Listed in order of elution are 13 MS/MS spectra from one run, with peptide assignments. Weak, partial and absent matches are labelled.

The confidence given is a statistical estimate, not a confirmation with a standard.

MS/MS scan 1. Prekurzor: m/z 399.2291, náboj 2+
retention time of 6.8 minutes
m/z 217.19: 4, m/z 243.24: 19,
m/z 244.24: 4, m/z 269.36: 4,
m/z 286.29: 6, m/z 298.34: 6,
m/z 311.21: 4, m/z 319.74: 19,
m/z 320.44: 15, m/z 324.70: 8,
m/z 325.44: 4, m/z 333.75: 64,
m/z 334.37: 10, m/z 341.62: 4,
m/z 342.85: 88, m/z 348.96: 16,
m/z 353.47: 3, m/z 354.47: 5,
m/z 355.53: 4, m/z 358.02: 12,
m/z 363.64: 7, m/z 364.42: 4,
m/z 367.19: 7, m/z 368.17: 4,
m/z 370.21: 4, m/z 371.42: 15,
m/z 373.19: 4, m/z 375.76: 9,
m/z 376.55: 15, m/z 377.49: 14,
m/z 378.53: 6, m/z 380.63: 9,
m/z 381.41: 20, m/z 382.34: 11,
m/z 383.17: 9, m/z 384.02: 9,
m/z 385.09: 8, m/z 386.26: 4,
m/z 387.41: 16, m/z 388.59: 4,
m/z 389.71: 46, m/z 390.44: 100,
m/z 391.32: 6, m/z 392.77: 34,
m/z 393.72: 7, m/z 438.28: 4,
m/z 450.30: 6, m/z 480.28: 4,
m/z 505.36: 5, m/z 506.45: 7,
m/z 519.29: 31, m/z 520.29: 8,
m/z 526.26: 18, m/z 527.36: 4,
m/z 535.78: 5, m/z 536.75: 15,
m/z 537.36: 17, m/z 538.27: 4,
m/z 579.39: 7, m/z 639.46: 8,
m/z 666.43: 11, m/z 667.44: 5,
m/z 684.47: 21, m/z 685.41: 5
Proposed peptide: TGIKHEL (confidence 99%)
Calculated mass: 796.4443 Da; Backbone bonds with an ion: 5 of 6
Peak labels: 243.24 -> y2-H2O; 320.44 -> y5^2; 333.75 -> b6^2; 348.96 -> y6^2; 390.44 -> prec-H2O^2; 519.29 -> b5-H2O; 526.26 -> y4; 527.36 -> y4 isotope; 537.36 -> b5; 538.27 -> b5 isotope; 639.46 -> y5; 666.43 -> b6; 667.44 -> b6 isotope

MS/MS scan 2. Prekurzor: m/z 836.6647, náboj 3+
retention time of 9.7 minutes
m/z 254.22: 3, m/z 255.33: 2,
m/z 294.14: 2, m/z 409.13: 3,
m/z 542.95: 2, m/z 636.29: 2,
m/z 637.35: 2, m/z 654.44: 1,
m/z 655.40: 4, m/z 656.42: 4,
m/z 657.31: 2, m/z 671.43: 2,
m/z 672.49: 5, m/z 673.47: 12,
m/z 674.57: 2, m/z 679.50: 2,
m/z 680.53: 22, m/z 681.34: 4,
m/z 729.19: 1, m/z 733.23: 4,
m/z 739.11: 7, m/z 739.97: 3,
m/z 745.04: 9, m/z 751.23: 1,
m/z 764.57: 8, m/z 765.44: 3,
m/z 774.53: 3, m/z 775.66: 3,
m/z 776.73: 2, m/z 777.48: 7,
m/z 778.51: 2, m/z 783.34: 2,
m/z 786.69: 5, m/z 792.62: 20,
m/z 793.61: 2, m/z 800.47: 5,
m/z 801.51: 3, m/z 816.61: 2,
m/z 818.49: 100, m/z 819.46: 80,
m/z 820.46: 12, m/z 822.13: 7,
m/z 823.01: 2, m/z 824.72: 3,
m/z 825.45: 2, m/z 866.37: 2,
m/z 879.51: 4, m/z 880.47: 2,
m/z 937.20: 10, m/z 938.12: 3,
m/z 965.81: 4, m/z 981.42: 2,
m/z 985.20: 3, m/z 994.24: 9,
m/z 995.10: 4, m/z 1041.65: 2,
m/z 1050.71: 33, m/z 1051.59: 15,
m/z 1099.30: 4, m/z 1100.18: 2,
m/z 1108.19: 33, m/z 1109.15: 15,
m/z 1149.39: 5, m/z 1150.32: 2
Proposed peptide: TGVRC[Carbamidomethyl]EQPRC[Carbamidomethyl]DPADDDGGLDC[Carbamidomethyl]D (confidence 99%)
Calculated mass: 2506.9748 Da; Backbone bonds with an ion: 9 of 21; Cleavage: one end was not made by the enzyme
Peak labels: 294.14 -> y2; 409.13 -> y3; 636.29 -> y6; 680.53 -> b11^2; 745.04 -> y19-H2O^3; 764.57 -> b13^2; 792.62 -> b21^3; 822.13 -> b14^2; 879.51 -> b15^2; 937.20 -> b16^2; 994.24 -> b18^2; 1050.71 -> b19^2; 1108.19 -> b20^2; 1149.39 -> y11; 1150.32 -> y11 isotope

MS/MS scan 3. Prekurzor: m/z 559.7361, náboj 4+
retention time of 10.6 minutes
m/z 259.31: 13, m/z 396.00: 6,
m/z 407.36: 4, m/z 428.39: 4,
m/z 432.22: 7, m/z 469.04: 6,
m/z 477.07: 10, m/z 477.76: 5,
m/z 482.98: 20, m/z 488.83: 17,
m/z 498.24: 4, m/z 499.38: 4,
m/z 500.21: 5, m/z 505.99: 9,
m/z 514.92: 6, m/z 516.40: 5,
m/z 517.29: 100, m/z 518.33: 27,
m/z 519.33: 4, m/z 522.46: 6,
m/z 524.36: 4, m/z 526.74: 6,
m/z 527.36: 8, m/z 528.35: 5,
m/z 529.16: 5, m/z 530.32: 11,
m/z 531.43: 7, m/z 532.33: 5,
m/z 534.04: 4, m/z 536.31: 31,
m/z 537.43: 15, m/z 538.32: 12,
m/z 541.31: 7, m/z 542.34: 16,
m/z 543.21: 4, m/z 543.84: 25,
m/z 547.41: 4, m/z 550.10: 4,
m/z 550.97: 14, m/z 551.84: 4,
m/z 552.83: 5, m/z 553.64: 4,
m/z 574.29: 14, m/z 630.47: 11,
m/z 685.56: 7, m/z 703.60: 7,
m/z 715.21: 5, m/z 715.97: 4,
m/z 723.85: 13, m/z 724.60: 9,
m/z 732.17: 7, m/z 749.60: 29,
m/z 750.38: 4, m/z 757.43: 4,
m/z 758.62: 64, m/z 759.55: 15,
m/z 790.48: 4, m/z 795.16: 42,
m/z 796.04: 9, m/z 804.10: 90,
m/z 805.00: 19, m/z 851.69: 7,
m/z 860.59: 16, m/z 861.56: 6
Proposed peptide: EC[Carbamidomethyl]REGAAGPKC[Carbamidomethyl]DDC[Carbamidomethyl]LPTHY (confidence 90%)
Calculated mass: 2234.9143 Da; Backbone bonds with an ion: 3 of 18; Cleavage: one end was not made by the enzyme
Peak labels: 259.31 -> y4^2; 517.29 -> y4; 518.33 -> y4 isotope; 536.31 -> b14^3; 574.29 -> b15^3; 630.47 -> y5; 723.85 -> b13^2; 790.48 -> y6; 795.16 -> b14-H2O^2 or b14-NH3^2; 804.10 -> b14^2; 860.59 -> b15^2

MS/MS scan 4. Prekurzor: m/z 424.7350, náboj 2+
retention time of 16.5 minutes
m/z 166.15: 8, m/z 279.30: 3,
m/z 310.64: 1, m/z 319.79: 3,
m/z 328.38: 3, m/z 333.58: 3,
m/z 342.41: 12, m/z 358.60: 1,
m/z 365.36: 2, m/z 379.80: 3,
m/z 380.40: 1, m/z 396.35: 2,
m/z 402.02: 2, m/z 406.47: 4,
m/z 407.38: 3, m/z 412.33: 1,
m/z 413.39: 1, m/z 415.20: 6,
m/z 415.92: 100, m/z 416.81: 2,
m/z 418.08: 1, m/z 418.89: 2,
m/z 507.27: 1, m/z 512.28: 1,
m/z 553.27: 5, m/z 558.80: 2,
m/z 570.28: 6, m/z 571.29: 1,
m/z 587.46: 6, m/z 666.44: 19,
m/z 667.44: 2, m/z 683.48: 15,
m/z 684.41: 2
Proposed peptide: QGRVEIF (confidence 90%)
Calculated mass: 847.4552 Da; Backbone bonds with an ion: 2 of 6; Cleavage: one end was not made by the enzyme
Peak labels: 166.15 -> y1; 279.30 -> y2; 342.41 -> b3 or b6^2; 415.92 -> prec-H2O^2; 553.27 -> b5-NH3; 570.28 -> b5; 571.29 -> b5 isotope; 666.44 -> b6-NH3; 667.44 -> b6-NH3 isotope; 683.48 -> b6; 684.41 -> b6 isotope

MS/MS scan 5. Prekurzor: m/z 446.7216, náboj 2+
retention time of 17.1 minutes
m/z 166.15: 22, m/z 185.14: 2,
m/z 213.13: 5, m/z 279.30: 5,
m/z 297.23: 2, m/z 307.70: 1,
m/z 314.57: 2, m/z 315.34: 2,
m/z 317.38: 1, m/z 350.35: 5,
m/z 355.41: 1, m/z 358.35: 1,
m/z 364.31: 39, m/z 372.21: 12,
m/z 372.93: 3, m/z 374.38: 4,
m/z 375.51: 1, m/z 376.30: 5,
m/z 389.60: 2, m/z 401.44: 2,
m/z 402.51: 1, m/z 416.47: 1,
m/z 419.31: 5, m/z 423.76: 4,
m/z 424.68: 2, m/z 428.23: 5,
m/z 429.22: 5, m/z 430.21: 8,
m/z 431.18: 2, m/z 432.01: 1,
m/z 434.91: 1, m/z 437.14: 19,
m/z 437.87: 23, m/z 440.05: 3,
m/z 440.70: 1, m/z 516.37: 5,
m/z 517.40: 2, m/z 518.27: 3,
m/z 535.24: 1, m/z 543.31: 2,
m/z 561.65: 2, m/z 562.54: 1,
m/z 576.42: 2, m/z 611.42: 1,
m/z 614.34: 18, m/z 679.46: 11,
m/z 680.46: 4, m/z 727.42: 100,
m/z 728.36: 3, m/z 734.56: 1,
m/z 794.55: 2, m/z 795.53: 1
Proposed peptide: RC[Carbamidomethyl]PEALF (confidence 85%) or RC[Carbamidomethyl]PEAIF (confidence 15%)
Calculated mass: 891.4273 Da; Backbone bonds with an ion: 3 of 6
Peak labels for the leading candidate: 166.15 -> y1; 279.30 -> y2; 350.35 -> y3; 364.31 -> b6^2; 437.87 -> prec-H2O^2; 614.34 -> b5; 727.42 -> b6; 728.36 -> b6 isotope

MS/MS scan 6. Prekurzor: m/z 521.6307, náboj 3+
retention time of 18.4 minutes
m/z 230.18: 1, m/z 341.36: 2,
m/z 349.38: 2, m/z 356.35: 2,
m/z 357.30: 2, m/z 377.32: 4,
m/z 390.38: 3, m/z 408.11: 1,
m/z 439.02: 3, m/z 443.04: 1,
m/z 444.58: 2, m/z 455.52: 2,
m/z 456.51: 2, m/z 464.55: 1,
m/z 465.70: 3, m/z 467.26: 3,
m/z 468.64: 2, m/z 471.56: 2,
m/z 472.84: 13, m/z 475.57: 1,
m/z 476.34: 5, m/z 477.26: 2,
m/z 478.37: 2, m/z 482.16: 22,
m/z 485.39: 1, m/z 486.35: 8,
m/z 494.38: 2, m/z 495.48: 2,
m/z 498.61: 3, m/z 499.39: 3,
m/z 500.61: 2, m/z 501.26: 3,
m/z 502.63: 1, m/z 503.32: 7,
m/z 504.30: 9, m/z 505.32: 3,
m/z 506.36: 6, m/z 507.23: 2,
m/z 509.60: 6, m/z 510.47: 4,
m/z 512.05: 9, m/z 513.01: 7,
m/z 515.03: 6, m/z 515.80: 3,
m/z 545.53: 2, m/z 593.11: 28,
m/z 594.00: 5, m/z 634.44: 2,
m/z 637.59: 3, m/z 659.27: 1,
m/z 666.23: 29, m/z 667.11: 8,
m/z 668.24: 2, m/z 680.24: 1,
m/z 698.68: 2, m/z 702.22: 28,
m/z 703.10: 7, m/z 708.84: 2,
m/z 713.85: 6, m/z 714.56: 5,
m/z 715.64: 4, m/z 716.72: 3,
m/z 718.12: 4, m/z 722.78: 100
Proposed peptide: KDYVKVKVEPSGIT (confidence 99%)
Calculated mass: 1561.8716 Da; Backbone bonds with an ion: 6 of 13; Cleavage: one end was not made by the enzyme
Peak labels: 377.32 -> y4; 482.16 -> b13^3; 506.36 -> b4; 507.23 -> b4 isotope; 666.23 -> b12^2; 702.22 -> y7; 703.10 -> y7 isotope; 718.12 -> y13^2; 722.78 -> b13^2

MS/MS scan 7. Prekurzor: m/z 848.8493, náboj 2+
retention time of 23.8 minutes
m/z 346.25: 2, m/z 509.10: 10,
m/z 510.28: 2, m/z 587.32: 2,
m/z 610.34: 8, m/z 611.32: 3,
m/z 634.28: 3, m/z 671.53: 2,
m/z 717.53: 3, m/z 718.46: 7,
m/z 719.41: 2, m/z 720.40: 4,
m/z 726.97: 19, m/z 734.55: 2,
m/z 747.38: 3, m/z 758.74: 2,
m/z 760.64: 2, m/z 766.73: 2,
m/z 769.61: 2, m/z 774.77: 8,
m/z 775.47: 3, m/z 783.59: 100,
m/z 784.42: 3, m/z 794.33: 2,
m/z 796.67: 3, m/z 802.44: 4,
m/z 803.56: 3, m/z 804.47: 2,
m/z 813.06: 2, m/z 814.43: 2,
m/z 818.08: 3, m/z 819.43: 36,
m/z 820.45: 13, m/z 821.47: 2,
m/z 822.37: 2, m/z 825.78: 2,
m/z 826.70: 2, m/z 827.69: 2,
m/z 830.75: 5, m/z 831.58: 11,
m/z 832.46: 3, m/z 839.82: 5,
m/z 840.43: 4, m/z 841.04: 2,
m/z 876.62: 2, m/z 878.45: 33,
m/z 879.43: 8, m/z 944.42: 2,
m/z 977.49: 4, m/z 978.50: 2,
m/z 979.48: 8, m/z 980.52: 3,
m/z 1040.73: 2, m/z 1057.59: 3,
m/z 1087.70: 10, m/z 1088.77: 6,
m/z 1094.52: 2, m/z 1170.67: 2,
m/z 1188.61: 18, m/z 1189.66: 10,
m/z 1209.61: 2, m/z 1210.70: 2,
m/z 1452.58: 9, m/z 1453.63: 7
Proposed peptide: QGC[Carbamidomethyl]YPNVC[Carbamidomethyl]DDDQLL (confidence 99%)
Calculated mass: 1695.6869 Da; Backbone bonds with an ion: 7 of 13; Cleavage: one end was not made by the enzyme
Peak labels: 509.10 -> b4; 510.28 -> b4 isotope; 718.46 -> y6; 719.41 -> y6 isotope; 720.40 -> b6; 802.44 -> b7-NH3; 819.43 -> b7; 820.45 -> b7 isotope; 878.45 -> y7; 879.43 -> y7 isotope; 977.49 -> y8; 978.50 -> y8 isotope; 979.48 -> b8; 980.52 -> b8 isotope; 1094.52 -> b9; 1188.61 -> y10; 1189.66 -> y10 isotope; 1209.61 -> b10; 1210.70 -> b10 isotope; 1452.58 -> b12; 1453.63 -> b12 isotope

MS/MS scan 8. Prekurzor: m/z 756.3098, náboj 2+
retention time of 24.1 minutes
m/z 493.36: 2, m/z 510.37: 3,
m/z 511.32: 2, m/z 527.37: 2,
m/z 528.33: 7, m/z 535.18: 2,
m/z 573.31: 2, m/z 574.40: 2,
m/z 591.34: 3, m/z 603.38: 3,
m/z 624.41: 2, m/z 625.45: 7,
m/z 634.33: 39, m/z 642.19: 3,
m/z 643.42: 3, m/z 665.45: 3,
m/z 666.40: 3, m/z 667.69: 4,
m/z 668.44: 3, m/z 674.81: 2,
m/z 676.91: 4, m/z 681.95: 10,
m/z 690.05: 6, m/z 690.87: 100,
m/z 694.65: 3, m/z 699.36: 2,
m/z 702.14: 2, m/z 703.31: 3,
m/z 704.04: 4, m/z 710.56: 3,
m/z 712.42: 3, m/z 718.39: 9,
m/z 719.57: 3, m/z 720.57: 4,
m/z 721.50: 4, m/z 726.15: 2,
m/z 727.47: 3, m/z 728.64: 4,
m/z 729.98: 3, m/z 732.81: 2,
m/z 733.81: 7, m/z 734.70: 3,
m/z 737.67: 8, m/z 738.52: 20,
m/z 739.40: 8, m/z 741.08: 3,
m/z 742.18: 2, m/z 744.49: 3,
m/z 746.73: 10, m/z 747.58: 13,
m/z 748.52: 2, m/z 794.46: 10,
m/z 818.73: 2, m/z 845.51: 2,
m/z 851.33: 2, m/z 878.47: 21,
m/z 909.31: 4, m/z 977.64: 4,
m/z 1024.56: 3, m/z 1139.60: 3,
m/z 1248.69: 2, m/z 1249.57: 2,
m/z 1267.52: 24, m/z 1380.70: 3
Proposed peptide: C[Carbamidomethyl]YPNVC[Carbamidomethyl]DDDQLL (confidence 99%)
Calculated mass: 1510.6068 Da; Backbone bonds with an ion: 7 of 11; Cleavage: one end was not made by the enzyme
Peak labels: 535.18 -> b4; 603.38 -> y5; 634.33 -> b5; 718.39 -> y6; 719.57 -> y6 isotope; 747.58 -> prec-H2O^2; 794.46 -> b6; 878.47 -> y7; 909.31 -> b7; 977.64 -> y8; 1024.56 -> b8; 1267.52 -> b10; 1380.70 -> b11

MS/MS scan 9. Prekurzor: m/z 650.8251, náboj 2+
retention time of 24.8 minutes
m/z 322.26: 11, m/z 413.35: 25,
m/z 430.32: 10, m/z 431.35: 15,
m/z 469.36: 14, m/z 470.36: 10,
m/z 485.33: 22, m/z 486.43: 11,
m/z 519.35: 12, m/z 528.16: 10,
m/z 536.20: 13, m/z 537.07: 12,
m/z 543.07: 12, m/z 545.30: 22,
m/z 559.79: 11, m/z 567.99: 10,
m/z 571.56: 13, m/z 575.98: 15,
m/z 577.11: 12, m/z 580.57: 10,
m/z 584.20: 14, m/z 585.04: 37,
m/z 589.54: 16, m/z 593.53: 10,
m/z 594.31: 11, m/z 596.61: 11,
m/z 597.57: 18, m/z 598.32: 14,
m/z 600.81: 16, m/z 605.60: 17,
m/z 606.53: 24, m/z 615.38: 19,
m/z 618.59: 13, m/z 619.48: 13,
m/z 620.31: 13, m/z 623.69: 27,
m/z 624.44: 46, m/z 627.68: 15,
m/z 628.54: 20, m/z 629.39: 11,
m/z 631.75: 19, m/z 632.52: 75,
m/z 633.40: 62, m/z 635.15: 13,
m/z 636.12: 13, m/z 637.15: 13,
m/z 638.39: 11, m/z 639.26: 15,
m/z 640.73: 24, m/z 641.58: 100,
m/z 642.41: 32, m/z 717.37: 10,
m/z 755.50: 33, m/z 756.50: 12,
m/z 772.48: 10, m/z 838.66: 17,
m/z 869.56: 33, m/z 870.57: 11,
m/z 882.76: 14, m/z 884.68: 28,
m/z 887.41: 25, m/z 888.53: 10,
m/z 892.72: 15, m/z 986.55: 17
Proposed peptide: EAIVDGGINPDSL selected as M+1 (confidence 99%)
Calculated mass: 1298.6354 Da; Backbone bonds with an ion: 5 of 12
Peak labels: 413.35 -> b4; 431.35 -> y4; 545.30 -> y5; 624.44 -> b7-H2O; 641.58 -> prec-H2O^2; 755.50 -> b8; 756.50 -> b8 isotope; 772.48 -> y8; 869.56 -> b9; 870.57 -> b9 isotope; 887.41 -> y9; 888.53 -> y9 isotope; 986.55 -> y10

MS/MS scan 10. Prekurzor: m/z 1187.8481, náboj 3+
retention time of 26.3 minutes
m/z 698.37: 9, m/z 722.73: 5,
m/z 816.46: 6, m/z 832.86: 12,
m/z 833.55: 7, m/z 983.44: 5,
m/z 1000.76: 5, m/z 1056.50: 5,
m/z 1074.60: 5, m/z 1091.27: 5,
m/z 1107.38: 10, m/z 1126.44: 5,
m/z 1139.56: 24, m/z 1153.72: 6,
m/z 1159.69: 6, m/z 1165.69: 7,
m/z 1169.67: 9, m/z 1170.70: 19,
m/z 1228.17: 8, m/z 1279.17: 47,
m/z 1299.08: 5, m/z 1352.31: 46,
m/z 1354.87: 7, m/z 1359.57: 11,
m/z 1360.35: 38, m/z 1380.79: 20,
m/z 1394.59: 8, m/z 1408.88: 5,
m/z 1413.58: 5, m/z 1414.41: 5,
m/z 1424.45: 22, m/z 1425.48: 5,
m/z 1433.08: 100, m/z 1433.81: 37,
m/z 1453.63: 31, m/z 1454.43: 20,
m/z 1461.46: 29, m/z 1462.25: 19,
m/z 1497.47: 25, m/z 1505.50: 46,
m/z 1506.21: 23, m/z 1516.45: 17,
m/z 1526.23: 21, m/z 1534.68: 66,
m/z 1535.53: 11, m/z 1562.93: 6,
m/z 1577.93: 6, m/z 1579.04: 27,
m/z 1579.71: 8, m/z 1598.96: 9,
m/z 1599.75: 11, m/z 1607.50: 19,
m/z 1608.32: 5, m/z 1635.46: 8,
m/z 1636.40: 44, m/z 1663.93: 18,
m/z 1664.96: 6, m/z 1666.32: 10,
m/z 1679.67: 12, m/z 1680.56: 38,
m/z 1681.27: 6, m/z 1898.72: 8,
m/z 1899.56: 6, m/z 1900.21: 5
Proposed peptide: HATVCVYDNSKLTCECEHNTTGPDCGKCKKNY (confidence 50%) or other (confidence 50%)
Peak labels: 832.86 -> b15^2; 1056.50 -> y19-H2O^2; 1074.60 -> b19^2; 1394.59 -> y25^2; 1505.50 -> b28^2

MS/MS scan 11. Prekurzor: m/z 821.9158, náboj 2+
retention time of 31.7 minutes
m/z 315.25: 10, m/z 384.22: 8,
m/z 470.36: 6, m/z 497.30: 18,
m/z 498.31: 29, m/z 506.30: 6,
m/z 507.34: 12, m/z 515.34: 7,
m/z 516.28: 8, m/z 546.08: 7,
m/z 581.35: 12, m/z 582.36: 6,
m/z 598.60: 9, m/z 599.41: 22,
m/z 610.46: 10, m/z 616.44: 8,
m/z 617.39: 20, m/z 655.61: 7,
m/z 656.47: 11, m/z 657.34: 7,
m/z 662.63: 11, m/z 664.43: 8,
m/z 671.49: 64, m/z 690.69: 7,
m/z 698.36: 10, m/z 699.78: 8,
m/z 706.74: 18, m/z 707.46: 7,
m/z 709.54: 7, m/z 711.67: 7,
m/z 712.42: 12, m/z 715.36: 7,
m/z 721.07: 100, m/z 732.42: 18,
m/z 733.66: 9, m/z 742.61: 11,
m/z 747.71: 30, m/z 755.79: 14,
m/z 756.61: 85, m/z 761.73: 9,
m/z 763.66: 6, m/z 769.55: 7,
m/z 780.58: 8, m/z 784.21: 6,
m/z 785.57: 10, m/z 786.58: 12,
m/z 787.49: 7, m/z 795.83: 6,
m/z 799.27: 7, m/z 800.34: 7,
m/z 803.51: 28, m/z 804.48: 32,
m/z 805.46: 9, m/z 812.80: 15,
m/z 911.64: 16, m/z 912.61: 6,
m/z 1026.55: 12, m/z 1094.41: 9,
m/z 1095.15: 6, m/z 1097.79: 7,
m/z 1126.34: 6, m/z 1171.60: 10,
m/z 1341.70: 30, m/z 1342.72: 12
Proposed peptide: NAEAC[Carbamidomethyl]WPKDVGIVAL (confidence 99%)
Calculated mass: 1641.8185 Da; Backbone bonds with an ion: 7 of 14
Peak labels: 315.25 -> b3; 546.08 -> b5; 671.49 -> b12^2; 715.36 -> b6-NH3; 721.07 -> b13^2; 732.42 -> b6; 756.61 -> b14^2; 812.80 -> prec-H2O^2; 911.64 -> y9; 912.61 -> y9 isotope; 1097.79 -> y10; 1171.60 -> b10; 1341.70 -> b12; 1342.72 -> b12 isotope

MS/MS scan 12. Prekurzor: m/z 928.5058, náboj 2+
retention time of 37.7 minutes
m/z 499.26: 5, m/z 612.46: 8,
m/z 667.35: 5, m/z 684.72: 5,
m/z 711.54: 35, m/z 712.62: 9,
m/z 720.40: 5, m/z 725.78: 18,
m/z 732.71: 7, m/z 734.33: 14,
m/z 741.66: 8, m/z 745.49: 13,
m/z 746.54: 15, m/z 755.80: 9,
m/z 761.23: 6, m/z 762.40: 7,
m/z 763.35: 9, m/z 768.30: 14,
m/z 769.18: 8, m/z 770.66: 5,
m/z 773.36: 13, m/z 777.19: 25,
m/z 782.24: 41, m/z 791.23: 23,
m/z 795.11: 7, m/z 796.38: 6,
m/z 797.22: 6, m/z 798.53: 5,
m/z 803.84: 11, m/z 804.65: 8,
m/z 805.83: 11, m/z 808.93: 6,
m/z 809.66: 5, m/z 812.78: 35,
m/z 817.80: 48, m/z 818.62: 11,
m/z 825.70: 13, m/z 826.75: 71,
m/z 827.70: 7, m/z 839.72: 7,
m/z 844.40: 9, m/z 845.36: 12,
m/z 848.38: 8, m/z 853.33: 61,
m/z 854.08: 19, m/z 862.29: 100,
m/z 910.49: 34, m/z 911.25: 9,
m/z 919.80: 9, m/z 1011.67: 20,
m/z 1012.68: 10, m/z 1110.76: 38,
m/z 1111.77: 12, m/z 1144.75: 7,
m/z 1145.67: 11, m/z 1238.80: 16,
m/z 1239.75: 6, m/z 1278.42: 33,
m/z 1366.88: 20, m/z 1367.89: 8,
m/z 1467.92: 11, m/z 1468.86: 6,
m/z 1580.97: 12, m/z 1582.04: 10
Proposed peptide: ARVTALVNWVQQTLAAN[Deamidated] (confidence 70%) or ARVTALVNWVQQ[Deamidated]TLAAN (confidence 10%) or other (confidence 20%)
Peak labels for the leading candidate: 499.26 -> b5; 612.46 -> b6; 711.54 -> b7; 712.62 -> b7 isotope; 746.54 -> y7; 791.23 -> b14^2; 825.70 -> b8; 826.75 -> b15^2; 862.29 -> b16^2; 919.80 -> prec-H2O^2; 1011.67 -> b9; 1012.68 -> b9 isotope; 1110.76 -> b10; 1111.77 -> b10 isotope; 1145.67 -> y10; 1238.80 -> b11; 1239.75 -> b11 isotope; 1366.88 -> b12; 1367.89 -> b12 isotope; 1467.92 -> b13; 1468.86 -> b13 isotope; 1580.97 -> b14; 1582.04 -> b14 isotope

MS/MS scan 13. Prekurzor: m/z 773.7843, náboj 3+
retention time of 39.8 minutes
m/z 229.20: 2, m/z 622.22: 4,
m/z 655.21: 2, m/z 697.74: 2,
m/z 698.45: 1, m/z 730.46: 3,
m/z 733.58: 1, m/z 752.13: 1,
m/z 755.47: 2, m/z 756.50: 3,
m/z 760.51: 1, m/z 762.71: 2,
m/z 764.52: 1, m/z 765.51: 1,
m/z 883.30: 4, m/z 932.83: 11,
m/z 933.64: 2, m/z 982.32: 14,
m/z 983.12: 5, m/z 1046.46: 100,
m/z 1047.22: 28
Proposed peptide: AGINVRKGGISNILEELVVQPL (confidence 60%) or other (confidence 40%)
Peak labels: 229.20 -> y2; 622.22 -> b18^3; 655.21 -> b19^3; 883.30 -> b17^2; 932.83 -> b18^2; 982.32 -> b19^2; 1046.46 -> b20^2

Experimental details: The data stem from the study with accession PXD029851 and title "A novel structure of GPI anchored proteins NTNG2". Sample species: Homo sapiens. HA-NTNG2 expressed in Expi293F cells, released by PI-PLC, affinity-purified, SDS-PAGE, in-gel chymotrypsin digestion; nano reversed-phase C18 LC-MS/MS on LTQ Orbitrap Velos. The protease here was chymotrypsin. The instrument was LTQ Orbitrap Velos. Expect fragment mass errors of up to 0.5 m/z.